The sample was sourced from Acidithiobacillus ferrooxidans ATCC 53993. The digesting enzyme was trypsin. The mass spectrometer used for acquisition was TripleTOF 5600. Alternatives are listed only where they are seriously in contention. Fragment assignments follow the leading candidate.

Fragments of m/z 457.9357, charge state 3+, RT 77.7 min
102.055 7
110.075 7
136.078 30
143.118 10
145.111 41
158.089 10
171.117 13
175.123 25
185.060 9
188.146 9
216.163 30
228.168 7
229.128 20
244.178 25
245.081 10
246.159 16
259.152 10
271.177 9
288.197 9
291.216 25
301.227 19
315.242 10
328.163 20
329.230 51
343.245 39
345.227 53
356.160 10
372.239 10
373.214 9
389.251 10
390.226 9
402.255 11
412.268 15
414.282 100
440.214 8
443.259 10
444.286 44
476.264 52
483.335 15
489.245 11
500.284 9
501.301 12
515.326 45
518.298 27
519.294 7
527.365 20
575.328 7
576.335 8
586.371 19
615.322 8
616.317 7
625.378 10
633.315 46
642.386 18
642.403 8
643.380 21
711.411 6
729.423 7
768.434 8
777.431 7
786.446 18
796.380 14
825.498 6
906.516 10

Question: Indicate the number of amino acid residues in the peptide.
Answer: 13 residues.

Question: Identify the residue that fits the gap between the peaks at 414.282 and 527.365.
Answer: A gap of 113.083 fits leucine or isoleucine (L/I), residue mass 113.084.

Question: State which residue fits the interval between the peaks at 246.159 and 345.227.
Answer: Delta = 99.068; match: valine (V) (residue mass 99.068).

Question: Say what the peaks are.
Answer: b3 at 414.282; y3 at 345.227; y5 at 515.326; y4 at 444.286; whole tag at 145.111; b2 at 343.245; b1 at 244.178; y7 at 643.380; b4 at 527.365; y2-NH3 at 229.128; y6 at 586.371; b7 at 786.446; b5 at 642.386; y2 at 246.159; y1-NH3 at 158.089; b7-H2O at 768.434; b6 at 729.423; b6-H2O at 711.411

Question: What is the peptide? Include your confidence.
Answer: [+144.1021]-VVAIDSGAAVVAR
Est. probability: 99%

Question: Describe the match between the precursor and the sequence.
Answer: Theoretical m/z = 457.9407, thus error = -11.0 ppm.

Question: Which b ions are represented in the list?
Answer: b1, b2, b3, b4, b5, b6 and b7.

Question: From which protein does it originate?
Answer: DNA-directed RNA polymerase subunit beta (rpoB, B5ELX2), residues 716 to 728.

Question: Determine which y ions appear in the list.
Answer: y2, y3, y4, y5, y6 and y7.